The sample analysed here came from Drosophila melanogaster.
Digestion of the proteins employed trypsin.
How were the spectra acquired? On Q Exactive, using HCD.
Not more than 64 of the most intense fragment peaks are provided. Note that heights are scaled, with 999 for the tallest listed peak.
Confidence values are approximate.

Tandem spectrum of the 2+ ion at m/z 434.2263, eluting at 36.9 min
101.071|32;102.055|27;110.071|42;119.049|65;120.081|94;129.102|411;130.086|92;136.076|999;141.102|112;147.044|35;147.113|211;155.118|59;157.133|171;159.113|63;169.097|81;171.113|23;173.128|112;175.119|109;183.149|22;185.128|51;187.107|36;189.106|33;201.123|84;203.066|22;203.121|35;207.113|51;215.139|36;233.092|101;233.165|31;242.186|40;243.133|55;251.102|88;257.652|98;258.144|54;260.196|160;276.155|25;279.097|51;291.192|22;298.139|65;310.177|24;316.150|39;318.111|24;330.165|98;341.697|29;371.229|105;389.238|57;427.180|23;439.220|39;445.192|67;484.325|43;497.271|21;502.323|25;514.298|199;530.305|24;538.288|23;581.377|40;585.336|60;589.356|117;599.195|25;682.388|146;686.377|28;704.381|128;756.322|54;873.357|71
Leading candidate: YDSIELK [0.99]
Elemental formula: C39H62N8O14
Mass error: -0.6 ppm
Cleavages seen: 6 of 6
Precursor neutral mass: 866.438 Da
Order not fixed by the main ion series: none
Assignments: Imm-E 102.055; y1-H2O 129.102; y1-NH3 130.086; Imm-Y 136.076; y1 147.113; y2-H2O 242.186; a2 251.102; y2 260.196; b2 279.097; internal DSI-H2O 298.139; internal DSI 316.150; internal SIE 330.165; y3-H2O 371.229; y3 389.238; internal DSIE 445.192; y4 502.323; y5 589.356; y6-H2O 686.377; y6 704.381